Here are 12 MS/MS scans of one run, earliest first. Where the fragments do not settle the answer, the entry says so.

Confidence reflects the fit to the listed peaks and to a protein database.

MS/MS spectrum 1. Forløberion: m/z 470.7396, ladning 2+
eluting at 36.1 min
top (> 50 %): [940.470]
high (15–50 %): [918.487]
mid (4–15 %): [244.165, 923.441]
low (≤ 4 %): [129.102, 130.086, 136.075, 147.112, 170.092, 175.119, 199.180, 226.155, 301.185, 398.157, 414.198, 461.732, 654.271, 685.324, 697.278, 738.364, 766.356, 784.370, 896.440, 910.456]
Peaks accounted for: nothing assigned
Candidates: unknown

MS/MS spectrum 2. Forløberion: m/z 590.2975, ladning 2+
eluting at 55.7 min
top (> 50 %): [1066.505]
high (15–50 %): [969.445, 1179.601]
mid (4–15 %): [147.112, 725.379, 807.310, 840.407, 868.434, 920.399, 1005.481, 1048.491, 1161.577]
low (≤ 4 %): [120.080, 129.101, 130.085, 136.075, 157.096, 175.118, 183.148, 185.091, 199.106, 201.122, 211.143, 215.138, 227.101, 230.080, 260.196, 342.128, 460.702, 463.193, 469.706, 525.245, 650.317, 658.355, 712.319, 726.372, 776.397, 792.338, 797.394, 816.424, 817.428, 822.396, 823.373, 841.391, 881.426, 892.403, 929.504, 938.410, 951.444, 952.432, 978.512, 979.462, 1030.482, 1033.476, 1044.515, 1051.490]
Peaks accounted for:
- 147.11: y(1) +K
- 260.20: y(2) +L
- 725.38: y(6)
- 840.41: y(7) +D
- 969.45: y(8) +E
- 1066.51: y(9) +P
- 211.14: b(2) +LP
- 792.34: b(7)
- 920.40: b(8) +Q
- 1033.48: b(9) +L
- 129.10: y(1)-H2O
- 130.09: y(1)-NH3
- 822.40: y(7)-H2O
- 823.37: y(7)-NH3
- 951.44: y(8)-H2O
- 952.43: y(8)-NH3
- 1048.49: y(9)-H2O
- 525.25: y(9)-NH3^2
- 183.15: a(2)
- 892.40: a(8)
- 1005.48: a(9)
- 199.11: internal PE-CO
- 227.10: internal PE
- 342.13: internal PED
Candidates:
* LPEDSVEQLK with a sodium ion in place of a proton (+21.982 Da) (unlocalised): 0.90

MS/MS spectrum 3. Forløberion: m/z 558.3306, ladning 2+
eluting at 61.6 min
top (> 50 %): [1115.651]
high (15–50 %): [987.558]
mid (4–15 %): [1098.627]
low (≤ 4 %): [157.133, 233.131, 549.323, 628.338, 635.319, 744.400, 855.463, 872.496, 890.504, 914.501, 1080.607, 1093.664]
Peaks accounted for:
- 872.50: b(8)
- 744.40: y(6)-NH3
- 914.50: y(8)-NH3
- 855.46: b(8)-NH3
- 157.13: a(2)
- 549.32: prec-H2O^2
- 1115.65: prec
Candidates:
* ALGLPIERPK with a sodium ion in place of a proton (+21.982 Da) (unlocalised): 0.40
* other: 0.60

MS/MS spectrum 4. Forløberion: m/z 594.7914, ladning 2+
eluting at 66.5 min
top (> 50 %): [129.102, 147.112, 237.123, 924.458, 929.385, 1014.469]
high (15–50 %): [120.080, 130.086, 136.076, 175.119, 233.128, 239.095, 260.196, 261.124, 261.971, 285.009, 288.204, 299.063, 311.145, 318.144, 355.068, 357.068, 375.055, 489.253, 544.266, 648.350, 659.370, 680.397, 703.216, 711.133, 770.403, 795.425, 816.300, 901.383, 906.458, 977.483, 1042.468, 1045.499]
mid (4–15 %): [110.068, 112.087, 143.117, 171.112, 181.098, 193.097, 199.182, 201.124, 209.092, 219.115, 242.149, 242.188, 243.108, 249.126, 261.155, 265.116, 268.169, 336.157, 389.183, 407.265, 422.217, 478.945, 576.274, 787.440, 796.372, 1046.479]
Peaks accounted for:
- 147.11: y(1) +K
- 260.20: y(2) +I
- 680.40: y(6)
- 795.43: y(7) +D
- 924.46: y(8) +E
- 544.27: y(9)^2 +Y
- 265.12: b(2) +TY
- 703.22: b(6)
- 816.30: b(7) +L
- 929.39: b(8) +I
- 1042.47: b(9) +I
- 129.10: y(1)-H2O
- 130.09: y(1)-NH3
- 242.19: y(2)-H2O
- 906.46: y(8)-H2O
- 237.12: a(2)
- 1014.47: a(9)
- 136.08: Imm-Y
Candidates:
* TYEDGDLIIK with a sodium ion in place of a proton (+21.982 Da) (unlocalised): 0.90

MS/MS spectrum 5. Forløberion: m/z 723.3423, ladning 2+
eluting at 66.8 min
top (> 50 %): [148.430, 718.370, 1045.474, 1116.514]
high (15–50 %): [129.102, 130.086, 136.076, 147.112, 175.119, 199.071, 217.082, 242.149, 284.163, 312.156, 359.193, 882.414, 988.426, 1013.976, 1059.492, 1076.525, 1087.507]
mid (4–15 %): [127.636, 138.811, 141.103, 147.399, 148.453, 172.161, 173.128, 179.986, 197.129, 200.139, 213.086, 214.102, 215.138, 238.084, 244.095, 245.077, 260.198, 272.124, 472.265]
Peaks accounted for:
- 147.11: y(1) +K
- 359.19: y(3) +PD
- 882.41: y(8)
- 1045.47: y(9) +Y
- 1116.51: y(10) +A
- 217.08: b(2) +ES
- 1087.51: b(10)
- 129.10: y(1)-H2O
- 130.09: y(1)-NH3
- 199.07: b(2)-H2O
- 312.16: b(3)-H2O
- 1059.49: a(10)
- 136.08: Imm-Y
Candidates:
* ESIAYTLDATPDK and a sodium ion in place of a proton (+21.982 Da), position not fixed by the fragments: 0.90

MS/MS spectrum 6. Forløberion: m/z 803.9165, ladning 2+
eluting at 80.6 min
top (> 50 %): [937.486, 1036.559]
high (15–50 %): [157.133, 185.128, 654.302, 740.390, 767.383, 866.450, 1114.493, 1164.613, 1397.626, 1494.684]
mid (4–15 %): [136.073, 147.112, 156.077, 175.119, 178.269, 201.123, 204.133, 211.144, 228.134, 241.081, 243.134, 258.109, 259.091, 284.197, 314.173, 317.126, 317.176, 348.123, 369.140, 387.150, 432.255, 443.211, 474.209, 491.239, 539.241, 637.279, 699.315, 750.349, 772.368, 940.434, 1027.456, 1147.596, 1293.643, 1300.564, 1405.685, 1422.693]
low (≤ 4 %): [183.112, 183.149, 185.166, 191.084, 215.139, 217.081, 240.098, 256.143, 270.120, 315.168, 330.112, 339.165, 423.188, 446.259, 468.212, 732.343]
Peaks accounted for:
- 175.12: y(1) +R
- 491.24: y(4) +C[Carbamidomethyl]GV
- 654.30: y(5) +Y
- 767.38: y(6) +I
- 866.45: y(7) +V
- 937.49: y(8) +A
- 1036.56: y(9) +V
- 1164.61: y(10) +Q
- 1293.64: y(11) +E
- 1422.69: y(12) +E
- 185.13: b(2) +AI
- 314.17: b(3) +E
- 443.21: b(4) +E
- 474.21: y(4)-NH3
- 637.28: y(5)-NH3
- 750.35: y(6)-NH3
- 1147.60: y(10)-NH3
- 1405.69: y(12)-NH3
- 157.13: a(2)
- 215.14: internal IE-CO
- 228.13: internal QV
- 240.10: internal EQ-H2O
- 241.08: internal EE-H2O
- 243.13: internal IE
- 258.11: internal EQ
- 259.09: internal EE
- 284.20: internal AVI
- 317.13: internal C[Carbamidomethyl]GV
- 369.14: internal EEQ-H2O
- 387.15: internal EEQ
- 136.07: Imm-Y
Candidates:
* AIEEQVAVIYC[Carbamidomethyl]GVR: 0.99
Mods: carbamidomethylation on C11
Theoretical neutral mass: 1605.8185 Da
Mass error: -0.0 ppm
Explained intensity: 66%
Cleavages seen: 10 of 13

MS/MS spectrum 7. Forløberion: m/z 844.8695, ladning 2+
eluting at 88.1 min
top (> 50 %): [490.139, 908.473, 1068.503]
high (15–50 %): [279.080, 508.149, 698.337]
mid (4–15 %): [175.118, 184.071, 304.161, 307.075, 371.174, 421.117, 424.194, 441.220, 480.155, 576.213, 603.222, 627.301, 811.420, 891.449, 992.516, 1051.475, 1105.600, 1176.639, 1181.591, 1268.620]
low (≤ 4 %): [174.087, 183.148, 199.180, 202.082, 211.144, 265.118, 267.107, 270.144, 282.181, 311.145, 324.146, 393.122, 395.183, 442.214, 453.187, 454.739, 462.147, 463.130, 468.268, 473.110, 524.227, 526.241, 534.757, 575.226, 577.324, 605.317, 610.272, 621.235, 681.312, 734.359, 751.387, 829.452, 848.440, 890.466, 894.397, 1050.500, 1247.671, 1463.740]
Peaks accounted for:
- 175.12: y(1) +R
- 304.16: y(2) +E
- 441.22: y(3) +H
- 627.30: y(4) +W
- 698.34: y(5) +A
- 811.42: y(6) +I
- 908.47: y(7) +P
- 454.74: y(7)^2
- 1068.50: y(8) +C[Carbamidomethyl]
- 534.76: y(8)^2
- 1181.59: y(9) +L
- 1268.62: y(10) +S
- 307.08: b(2) +C[Pyro-carbamidomethyl]Y
- 421.12: b(3) +N
- 508.15: b(4) +S
- 621.24: b(5) +L
- 424.19: y(3)-NH3
- 610.27: y(4)-NH3
- 681.31: y(5)-NH3
- 890.47: y(7)-H2O
- 891.45: y(7)-NH3
- 1050.50: y(8)-H2O
- 1051.48: y(8)-NH3
- 526.24: y(8)-NH3^2
- 490.14: b(4)-H2O
- 603.22: b(5)-H2O
- 279.08: a(2)
- 393.12: a(3)
- 480.16: a(4)
- 174.09: internal NS-CO
- 183.15: internal PI-CO
- 184.07: internal NS-H2O
- 202.08: internal NS
- 211.14: internal PI
- 267.11: internal HE
- 282.18: internal PIA
- 324.15: internal WH
- 371.17: internal LC[Carbamidomethyl]P
- 395.18: internal AWH
- 442.21: internal C[Carbamidomethyl]PIA
- 453.19: internal WHE
- 524.23: internal AWHE
- 605.32: internal PIAWH
- 734.36: internal PIAWHE
Candidates:
* C[Pyro-carbamidomethyl]YNSLC[Carbamidomethyl]PIAWHER: 0.75
* other: 0.25

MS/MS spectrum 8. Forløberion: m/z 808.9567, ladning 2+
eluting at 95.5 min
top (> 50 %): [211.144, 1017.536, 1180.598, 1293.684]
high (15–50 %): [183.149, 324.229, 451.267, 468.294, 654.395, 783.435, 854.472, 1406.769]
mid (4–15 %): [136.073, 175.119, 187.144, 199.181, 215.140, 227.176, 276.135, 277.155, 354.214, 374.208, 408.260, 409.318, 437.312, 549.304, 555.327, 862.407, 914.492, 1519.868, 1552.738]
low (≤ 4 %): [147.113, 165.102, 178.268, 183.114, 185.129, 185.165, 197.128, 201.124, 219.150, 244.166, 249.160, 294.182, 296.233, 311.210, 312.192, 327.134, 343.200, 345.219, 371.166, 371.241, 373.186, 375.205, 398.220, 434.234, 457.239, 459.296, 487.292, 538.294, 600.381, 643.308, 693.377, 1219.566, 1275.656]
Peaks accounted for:
- 175.12: y(1) +R
- 371.24: y(3) +PV
- 468.29: y(4) +P
- 555.33: y(5) +S
- 654.40: y(6) +V
- 783.44: y(7) +E
- 854.47: y(8) +A
- 1017.54: y(9) +Y
- 1180.60: y(10) +Y
- 1293.68: y(11) +L
- 1406.77: y(12) +I
- 211.14: b(2) +PL
- 324.23: b(3) +I
- 437.31: b(4) +L
- 600.38: b(5) +Y
- 354.21: y(3)-NH3
- 451.27: y(4)-NH3
- 538.29: y(5)-NH3
- 183.15: a(2)
- 296.23: a(3)
- 409.32: a(4)
- 197.13: internal PV
- 199.18: internal LI-CO
- 227.18: internal LI
- 249.16: internal LY-CO
- 277.16: internal LY
- 294.18: internal PPV
- 327.13: internal YY
Candidates:
* PLILYYAEVSPPVR: 0.99
Mods: none
Theoretical neutral mass: 1615.8974 Da
Mass error: +0.9 ppm
Explained intensity: 84%
Cleavages seen: 11 of 13

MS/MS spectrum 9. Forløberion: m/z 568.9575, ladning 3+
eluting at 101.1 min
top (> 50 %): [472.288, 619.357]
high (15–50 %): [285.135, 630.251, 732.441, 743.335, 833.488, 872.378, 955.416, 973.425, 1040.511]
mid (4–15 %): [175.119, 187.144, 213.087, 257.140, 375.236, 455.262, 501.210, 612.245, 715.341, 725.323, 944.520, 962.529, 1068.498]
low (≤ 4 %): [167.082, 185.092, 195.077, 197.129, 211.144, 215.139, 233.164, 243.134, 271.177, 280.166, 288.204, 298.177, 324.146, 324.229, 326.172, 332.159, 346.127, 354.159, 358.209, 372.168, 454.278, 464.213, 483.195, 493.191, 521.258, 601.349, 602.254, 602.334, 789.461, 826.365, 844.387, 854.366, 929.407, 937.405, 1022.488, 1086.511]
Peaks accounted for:
- 175.12: y(1) +R
- 288.20: y(2) +I
- 375.24: y(3) +S
- 472.29: y(4) +P
- 619.36: y(5) +F
- 732.44: y(6) +L
- 833.49: y(7) +T
- 962.53: y(8) +E
- 285.14: b(2) +HF
- 372.17: b(3) +S
- 501.21: b(4) +E
- 630.25: b(5) +E
- 743.34: b(6) +L
- 872.38: b(7) +E
- 973.43: b(8) +T
- 1086.51: b(9) +L
- 271.18: y(2)-NH3
- 358.21: y(3)-NH3
- 454.28: y(4)-H2O
- 455.26: y(4)-NH3
- 601.35: y(5)-H2O
- 602.33: y(5)-NH3
- 944.52: y(8)-H2O
- 354.16: b(3)-H2O
- 483.20: b(4)-H2O
- 612.25: b(5)-H2O
- 725.32: b(6)-H2O
- 854.37: b(7)-H2O
- 955.42: b(8)-H2O
- 1068.50: b(9)-H2O
- 257.14: a(2)
- 602.25: a(5)
- 715.34: a(6)
- 844.39: a(7)
- 167.08: internal PS-H2O
- 185.09: internal PS
- 187.14: internal TL-CO
- 197.13: internal TL-H2O
- 215.14: internal TL
- 243.13: internal EL
- 280.17: internal PSI-H2O
- 298.18: internal PSI
- 332.16: internal FPS
- 346.13: internal SEE
- 493.19: internal FSEE
Candidates:
* HFSEELETLFPSIR: 0.75
* other: 0.25

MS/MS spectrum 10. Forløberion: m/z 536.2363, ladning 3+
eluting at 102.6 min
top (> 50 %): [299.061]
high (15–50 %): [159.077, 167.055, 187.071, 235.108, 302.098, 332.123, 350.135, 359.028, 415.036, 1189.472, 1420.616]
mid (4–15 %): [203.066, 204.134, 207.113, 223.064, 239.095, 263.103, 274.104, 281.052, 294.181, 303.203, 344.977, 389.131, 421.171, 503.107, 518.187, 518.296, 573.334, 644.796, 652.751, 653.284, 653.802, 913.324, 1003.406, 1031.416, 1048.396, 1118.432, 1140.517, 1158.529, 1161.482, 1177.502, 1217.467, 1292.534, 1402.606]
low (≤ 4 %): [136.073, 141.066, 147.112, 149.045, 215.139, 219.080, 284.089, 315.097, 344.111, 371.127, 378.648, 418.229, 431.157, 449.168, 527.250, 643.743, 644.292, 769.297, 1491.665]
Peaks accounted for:
- 147.11: y(1) +K
- 204.13: y(2) +G
- 303.20: y(3) +V
- 418.23: y(4) +D
- 1158.53: y(10)
- 1491.67: y(13) +ADF
- 187.07: b(2) +DA
- 302.10: b(3) +D
- 449.17: b(4) +F
- 913.32: b(8)
- 1189.47: b(10) +YL
- 527.25: y(9)-H2O^2
- 1140.52: y(10)-H2O
- 644.80: y(11)-NH3^2
- 284.09: b(3)-H2O
- 431.16: b(4)-H2O
- 518.19: b(5)-H2O
- 159.08: a(2)
- 274.10: a(3)
- 421.17: a(4)
- 1161.48: a(10)
- 332.12: internal DFS-H2O
- 350.14: internal DFS
- 136.07: Imm-Y
Candidates:
* DADFSPIEYLDVGK and a calcium ion in place of two protons (+37.947 Da), position not fixed by the fragments: 0.90

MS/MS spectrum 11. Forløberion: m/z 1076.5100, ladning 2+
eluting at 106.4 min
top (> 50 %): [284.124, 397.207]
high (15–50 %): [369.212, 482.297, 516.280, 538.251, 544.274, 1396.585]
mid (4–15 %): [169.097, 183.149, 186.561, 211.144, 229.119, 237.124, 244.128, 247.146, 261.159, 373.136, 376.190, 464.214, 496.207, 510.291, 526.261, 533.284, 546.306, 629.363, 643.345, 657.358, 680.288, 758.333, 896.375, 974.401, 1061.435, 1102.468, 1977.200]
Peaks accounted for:
- 538.25: y(4)
- 758.33: y(6) +GY
- 974.40: y(8) +TN[Deamidated]
- 1061.44: y(9) +S
- 1396.59: y(12) +YTA
- 211.14: b(2) +LP
- 397.21: b(4) +AD
- 510.29: b(5) +L
- 657.36: b(6) +F
- 183.15: a(2)
- 369.21: a(4)
- 482.30: a(5)
- 629.36: a(6)
- 284.12: internal PAD
- 464.21: internal N[Deamidated]GYK
- 544.27: internal PADLF
- 643.35: internal PADLFV
Candidates:
* LPADLFVYTASTN[Deamidated]GYKDEF: 0.98
Mods: deamidation on N13
Theoretical neutral mass: 2151.0048 Da
Mass error: +0.3 ppm
Explained intensity: 74%
Cleavages seen: 9 of 18

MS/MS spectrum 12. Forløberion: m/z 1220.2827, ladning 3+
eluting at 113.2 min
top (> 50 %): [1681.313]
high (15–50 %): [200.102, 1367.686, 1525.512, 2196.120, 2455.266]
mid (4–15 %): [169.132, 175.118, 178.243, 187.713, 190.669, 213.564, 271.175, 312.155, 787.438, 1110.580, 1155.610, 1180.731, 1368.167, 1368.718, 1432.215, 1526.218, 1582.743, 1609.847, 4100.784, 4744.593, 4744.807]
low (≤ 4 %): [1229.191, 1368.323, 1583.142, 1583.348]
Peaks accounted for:
- 175.12: y(1) +R
- 787.44: y(7)
- 1609.85: y(15)
- 2196.12: y(20)
- 1367.69: y(24)^2
- 1432.22: y(25)^2 +E
- 200.10: b(3) +AAG
- 312.16: internal PVD
Candidates:
* AAGVPVDWEMFFLSEVN[Deamidated]RPLSAPLEDVANSIQR: 0.75
* other: 0.25

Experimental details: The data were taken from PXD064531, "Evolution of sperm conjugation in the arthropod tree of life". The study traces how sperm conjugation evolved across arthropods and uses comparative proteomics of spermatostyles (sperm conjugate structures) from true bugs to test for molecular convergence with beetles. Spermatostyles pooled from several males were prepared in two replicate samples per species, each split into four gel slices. Sample details: organism: Cuerna striata; material: spermatostyles (pooled from several males); extract: SDS-PAGE gel slice, in-gel tryptic digest; fraction: gel slice 3. For digestion, trypsin was used. Spectra were acquired on Orbitrap Fusion Lumos.